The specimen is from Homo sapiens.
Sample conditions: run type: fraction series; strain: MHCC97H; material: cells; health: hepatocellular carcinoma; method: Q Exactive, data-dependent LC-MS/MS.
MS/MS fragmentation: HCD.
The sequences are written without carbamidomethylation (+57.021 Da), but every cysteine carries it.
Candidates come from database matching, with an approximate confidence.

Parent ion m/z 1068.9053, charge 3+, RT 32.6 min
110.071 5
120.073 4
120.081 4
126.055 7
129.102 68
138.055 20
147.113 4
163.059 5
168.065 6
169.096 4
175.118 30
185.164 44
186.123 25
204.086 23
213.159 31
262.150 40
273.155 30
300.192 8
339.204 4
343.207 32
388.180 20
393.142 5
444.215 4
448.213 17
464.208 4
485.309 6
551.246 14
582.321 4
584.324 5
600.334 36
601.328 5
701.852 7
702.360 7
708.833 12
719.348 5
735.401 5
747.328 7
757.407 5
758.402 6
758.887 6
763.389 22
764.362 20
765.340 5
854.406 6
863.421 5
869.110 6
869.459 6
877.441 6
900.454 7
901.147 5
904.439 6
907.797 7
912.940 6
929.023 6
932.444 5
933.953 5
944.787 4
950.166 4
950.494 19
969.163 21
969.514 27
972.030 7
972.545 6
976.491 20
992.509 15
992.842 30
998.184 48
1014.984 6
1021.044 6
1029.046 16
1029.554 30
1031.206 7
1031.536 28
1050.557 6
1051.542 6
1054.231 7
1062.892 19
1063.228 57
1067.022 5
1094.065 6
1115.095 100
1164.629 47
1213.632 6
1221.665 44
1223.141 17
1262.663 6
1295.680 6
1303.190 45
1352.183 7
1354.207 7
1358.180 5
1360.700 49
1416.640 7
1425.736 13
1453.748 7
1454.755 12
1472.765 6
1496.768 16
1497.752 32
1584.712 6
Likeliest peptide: IVSGKDYNVTANSKLVIITAGARQQEGESR (prob. 0.90)
Modifications: none; Precursor error: +1.3 ppm; Taxon: Homo sapiens; Observed mass: 3203.694 Da; Order not fixed by the main ion series: G4-K5, T10-A11, S13-V16, I18-E26, G27-E28
Identified fragments: [(175.118, "y1"), (185.164, "a2"), (186.123, "int(GK)"), (213.159, "b2"), (262.150, "y2"), (273.155, "int(SGK)"), (300.192, "b3"), (339.204, "b4-H2O"), (388.180, "int(SGKD)"), (393.142, "int(DYN)"), (448.213, "y4"), (485.309, "b5"), (582.321, "b6-H2O"), (600.334, "b6"), (701.852, "y13^2"), (702.360, "y13^2 M+1"), (735.401, "a7"), (758.402, "y14^2"), (763.389, "b7"), (877.441, "b8"), (972.030, "y18^2"), (976.491, "b9"), (998.184, "y28^3"), (1029.046, "y19^2"), (1029.554, "y19^2 M+1"), (1031.206, "y29^3"), (1062.892, "parent-H2O^3"), (1063.228, "parent-NH3^3"), (1115.095, "y21^2"), (1164.629, "y22^2"), (1221.665, "y23^2"), (1303.190, "y24^2"), (1352.183, "y25-NH3^2"), (1360.700, "y25^2"), (1496.768, "y28^2"), (1497.752, "y14-H2O")]